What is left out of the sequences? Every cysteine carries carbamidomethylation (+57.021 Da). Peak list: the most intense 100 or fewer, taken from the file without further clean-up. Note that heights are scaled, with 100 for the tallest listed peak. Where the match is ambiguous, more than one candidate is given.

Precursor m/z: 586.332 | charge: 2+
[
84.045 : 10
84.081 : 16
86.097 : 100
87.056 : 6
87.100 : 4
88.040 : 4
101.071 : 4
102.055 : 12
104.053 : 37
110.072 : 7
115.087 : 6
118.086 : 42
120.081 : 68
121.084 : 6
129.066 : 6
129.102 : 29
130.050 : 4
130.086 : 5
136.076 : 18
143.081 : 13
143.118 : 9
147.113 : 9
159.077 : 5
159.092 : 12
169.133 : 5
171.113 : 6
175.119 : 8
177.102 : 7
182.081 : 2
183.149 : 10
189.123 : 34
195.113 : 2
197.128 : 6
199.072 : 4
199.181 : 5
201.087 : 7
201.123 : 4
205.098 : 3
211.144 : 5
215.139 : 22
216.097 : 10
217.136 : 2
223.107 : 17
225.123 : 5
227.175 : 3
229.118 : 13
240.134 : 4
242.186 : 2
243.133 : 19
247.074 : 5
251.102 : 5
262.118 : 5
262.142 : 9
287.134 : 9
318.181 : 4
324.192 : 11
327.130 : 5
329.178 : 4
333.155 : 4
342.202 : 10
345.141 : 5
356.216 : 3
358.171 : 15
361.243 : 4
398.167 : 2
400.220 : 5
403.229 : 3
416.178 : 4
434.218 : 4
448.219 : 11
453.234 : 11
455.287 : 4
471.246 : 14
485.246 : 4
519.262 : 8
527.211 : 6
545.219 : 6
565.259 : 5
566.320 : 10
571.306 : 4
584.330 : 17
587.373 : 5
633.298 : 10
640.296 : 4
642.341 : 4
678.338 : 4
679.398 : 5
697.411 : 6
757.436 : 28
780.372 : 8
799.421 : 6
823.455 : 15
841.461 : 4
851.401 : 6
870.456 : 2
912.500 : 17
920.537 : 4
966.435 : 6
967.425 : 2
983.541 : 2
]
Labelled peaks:
imm. L/I 86.097
y1 118.086
y2 189.123
a2 215.139
b2 243.133
b9 912.500
b5 584.330
b8-H2O 823.455
b4 471.246
a1 102.055
b3-H2O 324.192
b4-H2O 453.234
b3 342.202
int(SGA) 216.097
imm. E-H2O 84.045
b5-H2O 566.320
int(SGAA) 287.134
y2-H2O 171.113
b6 697.411
b2-H2O 225.123
b6-H2O 679.398
b8 841.461
imm. L/I 13C 87.100
int(LVEI) 455.287
int(EII) 356.216
b10 983.541
Rank 1: ELVEIISGAAAV (confidence 0.99)
Chemical formula: C52H90N12O18
Monoisotopic mass: 1170.6496 Da
Intensity explained: 41%
Protein match: ATP synthase subunit gamma (NEMVEDRAFT_v1g239595, A7RNI6)
Protein's organism: Nematostella vectensis
Neutral mass: 1170.649 Da
Residues the ladder does not order: E1-L2, S7-G8

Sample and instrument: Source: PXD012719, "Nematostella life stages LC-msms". organism=Nematostella vectensis. Protease for the digest: trypsin. MS used: Q Exactive. Where isotope peaks gave a fragment's charge, it was converted to its singly charged m/z.